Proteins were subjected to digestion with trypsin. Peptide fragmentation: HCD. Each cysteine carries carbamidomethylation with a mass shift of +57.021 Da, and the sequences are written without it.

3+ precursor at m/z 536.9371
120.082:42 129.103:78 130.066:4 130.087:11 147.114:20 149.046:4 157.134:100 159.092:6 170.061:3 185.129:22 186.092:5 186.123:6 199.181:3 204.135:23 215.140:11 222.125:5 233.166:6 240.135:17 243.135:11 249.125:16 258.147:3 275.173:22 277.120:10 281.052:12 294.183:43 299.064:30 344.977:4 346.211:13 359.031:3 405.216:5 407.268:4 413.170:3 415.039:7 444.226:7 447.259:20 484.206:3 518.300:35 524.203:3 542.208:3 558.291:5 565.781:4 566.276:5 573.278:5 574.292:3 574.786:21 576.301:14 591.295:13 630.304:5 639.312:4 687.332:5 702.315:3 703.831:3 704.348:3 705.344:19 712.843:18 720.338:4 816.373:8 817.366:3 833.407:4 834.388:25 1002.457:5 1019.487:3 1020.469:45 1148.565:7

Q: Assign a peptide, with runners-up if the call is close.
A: {"ALFEKWEQ(deam)ETAAGK": 0.99}

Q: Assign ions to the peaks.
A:
  157.134 a2
  129.103 y1-18
  1020.469 y9
  120.082 immonium F
  518.300 int. LFEK
  834.388 y8
  204.135 y2
  275.173 y3
  185.129 b2
  574.786 y10^2
  447.259 y5
  147.114 y1
  705.344 y7
  712.843 y12^2
  249.125 int. FE-28
  576.301 y6
  346.211 y4
  591.295 int. FEKW
  130.087 y1-17
  277.120 int. FE
  816.373 y8-18
  1148.565 y10
  444.226 b7-17^2
  186.123 y2-18
  159.092 immonium W
  630.304 y11-18^2
  566.276 y10-17^2
  687.332 y7-18
  1002.457 y9-18
  558.291 y6-18
  405.216 int. FEK
  565.781 y10-18^2
  639.312 y11^2
  817.366 y8-17
  258.147 y3-17
  703.831 y12-18^2